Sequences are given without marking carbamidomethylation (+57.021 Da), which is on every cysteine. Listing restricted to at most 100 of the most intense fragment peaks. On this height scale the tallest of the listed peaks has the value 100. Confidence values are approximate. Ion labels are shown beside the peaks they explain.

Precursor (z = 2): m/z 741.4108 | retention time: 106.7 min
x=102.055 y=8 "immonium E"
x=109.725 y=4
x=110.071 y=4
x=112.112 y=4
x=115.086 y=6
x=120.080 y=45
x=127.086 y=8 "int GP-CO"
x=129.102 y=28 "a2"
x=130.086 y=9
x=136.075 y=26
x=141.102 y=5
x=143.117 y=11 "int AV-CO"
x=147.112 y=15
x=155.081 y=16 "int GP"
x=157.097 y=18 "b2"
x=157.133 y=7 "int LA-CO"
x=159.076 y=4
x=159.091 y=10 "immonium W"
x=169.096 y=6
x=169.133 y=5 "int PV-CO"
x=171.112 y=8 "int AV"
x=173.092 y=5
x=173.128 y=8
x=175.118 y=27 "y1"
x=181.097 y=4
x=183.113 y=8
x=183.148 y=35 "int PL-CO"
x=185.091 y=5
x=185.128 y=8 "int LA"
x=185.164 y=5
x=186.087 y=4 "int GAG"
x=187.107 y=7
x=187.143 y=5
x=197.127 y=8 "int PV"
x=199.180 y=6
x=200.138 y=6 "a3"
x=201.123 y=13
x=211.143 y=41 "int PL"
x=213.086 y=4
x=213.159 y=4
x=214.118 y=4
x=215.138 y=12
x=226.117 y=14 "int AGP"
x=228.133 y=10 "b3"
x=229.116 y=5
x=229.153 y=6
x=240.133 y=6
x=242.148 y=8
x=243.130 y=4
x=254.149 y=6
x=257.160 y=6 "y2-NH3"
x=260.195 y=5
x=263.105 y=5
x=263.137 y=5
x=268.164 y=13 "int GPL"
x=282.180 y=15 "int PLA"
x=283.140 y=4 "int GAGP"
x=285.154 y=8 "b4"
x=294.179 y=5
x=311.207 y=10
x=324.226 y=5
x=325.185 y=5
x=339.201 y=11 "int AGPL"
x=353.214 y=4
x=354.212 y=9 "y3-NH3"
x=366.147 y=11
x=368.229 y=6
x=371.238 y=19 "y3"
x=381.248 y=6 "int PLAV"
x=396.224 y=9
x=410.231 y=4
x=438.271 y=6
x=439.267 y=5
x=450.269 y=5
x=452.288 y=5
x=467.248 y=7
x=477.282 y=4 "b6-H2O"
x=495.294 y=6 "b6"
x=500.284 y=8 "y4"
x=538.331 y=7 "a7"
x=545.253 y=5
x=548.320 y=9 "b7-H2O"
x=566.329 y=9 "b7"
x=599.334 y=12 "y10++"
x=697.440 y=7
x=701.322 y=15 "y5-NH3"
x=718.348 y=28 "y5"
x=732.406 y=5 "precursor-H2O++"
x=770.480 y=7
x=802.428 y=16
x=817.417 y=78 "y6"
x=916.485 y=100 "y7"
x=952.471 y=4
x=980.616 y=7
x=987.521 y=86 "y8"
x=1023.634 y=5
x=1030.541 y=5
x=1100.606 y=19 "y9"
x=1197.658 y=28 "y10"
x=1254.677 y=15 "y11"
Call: VGAGPLAVVW[+31.9898]EPVR
Probability: 90%
PTMs: dioxidation on W10
Stretches of unproven order: V1-G2, P12-V13

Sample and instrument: Digest: trypsin. Precursors were fragmented using HCD; instrument: Q Exactive Plus.